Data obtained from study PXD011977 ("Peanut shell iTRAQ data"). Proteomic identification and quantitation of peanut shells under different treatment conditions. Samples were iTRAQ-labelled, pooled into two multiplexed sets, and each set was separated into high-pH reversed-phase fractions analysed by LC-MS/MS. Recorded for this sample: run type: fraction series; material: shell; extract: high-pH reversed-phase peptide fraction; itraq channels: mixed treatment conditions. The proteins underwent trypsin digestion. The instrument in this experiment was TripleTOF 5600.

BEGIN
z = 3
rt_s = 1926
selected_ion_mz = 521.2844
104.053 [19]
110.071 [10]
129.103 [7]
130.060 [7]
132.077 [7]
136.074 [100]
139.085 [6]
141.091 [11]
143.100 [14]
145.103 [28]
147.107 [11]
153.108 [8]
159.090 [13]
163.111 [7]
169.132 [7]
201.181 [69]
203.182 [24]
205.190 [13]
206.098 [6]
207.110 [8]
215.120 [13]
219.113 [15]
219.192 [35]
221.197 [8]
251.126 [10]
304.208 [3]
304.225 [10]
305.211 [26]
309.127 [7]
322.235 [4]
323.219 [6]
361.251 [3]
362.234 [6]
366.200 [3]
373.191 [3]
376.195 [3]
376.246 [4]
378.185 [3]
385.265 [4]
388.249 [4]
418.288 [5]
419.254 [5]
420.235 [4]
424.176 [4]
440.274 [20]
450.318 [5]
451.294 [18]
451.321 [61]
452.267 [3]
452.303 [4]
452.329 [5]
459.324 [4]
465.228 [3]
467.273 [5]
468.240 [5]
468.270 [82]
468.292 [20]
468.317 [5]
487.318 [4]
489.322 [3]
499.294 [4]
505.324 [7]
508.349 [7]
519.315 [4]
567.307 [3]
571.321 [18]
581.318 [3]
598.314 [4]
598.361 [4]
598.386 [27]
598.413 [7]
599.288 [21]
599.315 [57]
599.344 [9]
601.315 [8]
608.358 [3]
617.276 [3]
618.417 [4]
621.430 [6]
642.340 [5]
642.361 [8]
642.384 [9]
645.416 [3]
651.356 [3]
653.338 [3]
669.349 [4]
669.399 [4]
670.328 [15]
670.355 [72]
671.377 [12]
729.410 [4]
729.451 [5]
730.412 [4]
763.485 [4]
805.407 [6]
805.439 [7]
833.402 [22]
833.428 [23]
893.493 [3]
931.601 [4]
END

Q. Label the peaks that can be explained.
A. 451.321 [y1 +K[iTRAQ8plex]] | 598.386 [y2 +F] | 468.270 [b1 +[iTRAQ8plex]-Y] | 599.315 [b2 +M] | 670.355 [b3 +A] | 833.428 [b4 +Y] | 581.318 [b2-H2O] | 440.274 [a1] | 571.321 [a2] | 642.361 [a3] | 104.053 [immonium M] | 136.074 [immonium Y] | 305.211 [whole tag]

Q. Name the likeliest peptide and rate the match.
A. [iTRAQ8plex]-YMAYMFK[iTRAQ8plex]
Posterior probability: 0.99

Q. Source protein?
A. Glyceraldehyde-3-phosphate dehydrogenase (Ahy_B08g090770, A0A444Y0K0), residues 48 to 54; number of other genes with the same peptide: 1.

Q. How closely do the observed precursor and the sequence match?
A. Computed m/z 521.2837, giving +1.3 ppm error.